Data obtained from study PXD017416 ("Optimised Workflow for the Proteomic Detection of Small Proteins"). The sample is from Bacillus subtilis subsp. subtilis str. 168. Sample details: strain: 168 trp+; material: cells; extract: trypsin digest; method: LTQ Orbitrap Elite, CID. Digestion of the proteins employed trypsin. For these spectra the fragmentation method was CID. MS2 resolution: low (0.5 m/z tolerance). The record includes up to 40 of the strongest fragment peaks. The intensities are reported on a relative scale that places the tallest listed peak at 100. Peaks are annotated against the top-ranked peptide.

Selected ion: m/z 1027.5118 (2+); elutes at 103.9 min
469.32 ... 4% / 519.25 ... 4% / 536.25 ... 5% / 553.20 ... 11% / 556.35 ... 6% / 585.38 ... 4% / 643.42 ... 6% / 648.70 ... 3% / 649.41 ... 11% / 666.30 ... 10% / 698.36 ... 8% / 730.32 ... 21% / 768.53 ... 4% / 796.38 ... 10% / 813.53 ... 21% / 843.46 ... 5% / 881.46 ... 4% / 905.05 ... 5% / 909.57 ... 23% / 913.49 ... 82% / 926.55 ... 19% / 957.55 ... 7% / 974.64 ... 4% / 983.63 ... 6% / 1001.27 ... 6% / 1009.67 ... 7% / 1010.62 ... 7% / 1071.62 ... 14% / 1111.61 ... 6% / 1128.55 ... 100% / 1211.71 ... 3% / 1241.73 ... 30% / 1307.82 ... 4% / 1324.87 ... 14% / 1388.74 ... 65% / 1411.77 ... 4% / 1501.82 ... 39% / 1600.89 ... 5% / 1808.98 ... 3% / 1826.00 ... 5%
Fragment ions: y3 +YMR (469.32), y4 +S (556.35), y5 +S (643.42), y6 +S (730.32), y7 +I (843.46), y8 +N (957.55), y9 +N (1071.62), y10 +G (1128.55), y11 +I (1241.73), y12 +F (1388.74), y13 +I (1501.82), y14 +V (1600.89), y16 +PQ (1826.00), y16++ (913.49), b5 (553.20), b6 +I (666.30), b7 +F (813.53), b8 +I (926.55), b9 +G (983.63), b11 +NN (1211.71), b12 +I (1324.87), b13 +S (1411.77), y10-NH3 (1111.61), y16-NH3 (1808.98), b6-NH3 (649.41), b7-NH3 (796.38), b8-NH3 (909.57), b12-NH3 (1307.82)
Candidate sequences:
* [+57.0215]-GNPQVIFIGNNISSSYMR - 50%
Neutral mass: 2053.009 Da